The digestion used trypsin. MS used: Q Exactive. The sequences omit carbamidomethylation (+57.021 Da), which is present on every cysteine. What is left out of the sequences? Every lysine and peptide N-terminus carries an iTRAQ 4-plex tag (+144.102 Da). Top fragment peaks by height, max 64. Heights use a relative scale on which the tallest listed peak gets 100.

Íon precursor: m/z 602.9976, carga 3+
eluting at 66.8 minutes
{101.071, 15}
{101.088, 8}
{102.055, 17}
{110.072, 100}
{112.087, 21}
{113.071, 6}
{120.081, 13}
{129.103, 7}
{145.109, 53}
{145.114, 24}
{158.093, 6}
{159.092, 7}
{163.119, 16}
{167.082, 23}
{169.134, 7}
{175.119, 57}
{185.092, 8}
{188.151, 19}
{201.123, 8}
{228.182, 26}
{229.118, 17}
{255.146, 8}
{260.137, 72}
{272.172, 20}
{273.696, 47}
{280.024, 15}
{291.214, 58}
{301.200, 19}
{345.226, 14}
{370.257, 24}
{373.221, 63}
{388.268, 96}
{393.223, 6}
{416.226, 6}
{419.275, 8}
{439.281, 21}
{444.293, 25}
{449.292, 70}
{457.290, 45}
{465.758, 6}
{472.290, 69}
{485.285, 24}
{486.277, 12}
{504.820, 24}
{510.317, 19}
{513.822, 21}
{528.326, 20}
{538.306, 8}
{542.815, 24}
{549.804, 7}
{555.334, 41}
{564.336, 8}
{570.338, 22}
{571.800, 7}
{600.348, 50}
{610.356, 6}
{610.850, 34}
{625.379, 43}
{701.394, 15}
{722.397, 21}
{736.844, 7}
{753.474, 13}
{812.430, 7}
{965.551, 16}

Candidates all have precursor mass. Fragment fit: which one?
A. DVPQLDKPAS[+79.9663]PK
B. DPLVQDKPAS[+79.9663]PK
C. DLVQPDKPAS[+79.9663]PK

Which one? C, DLVQPDKPAS[+79.9663]PK. How many b and y ions does each candidate match? 5 for A, 5 for B and 8 for C.

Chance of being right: 0.99
Fragment ions: 388.268: y2, 260.137: b1, 449.292: y6-H3PO4(2+), 472.290: b3, 373.221: b2, 291.214: y1, 145.109: whole tag, 600.348: b4, 457.290: y3-H3PO4, 625.379: y5-H3PO4, 555.334: y8-H3PO4(2+), 444.293: a3, 485.285: internal-PDK, 370.257: y2-H2O, 542.815: b7(2+), 570.338: prec-H3PO4(3+), 528.326: y4-H3PO4, 101.071: Q immonium, 345.226: a2, 812.430: b6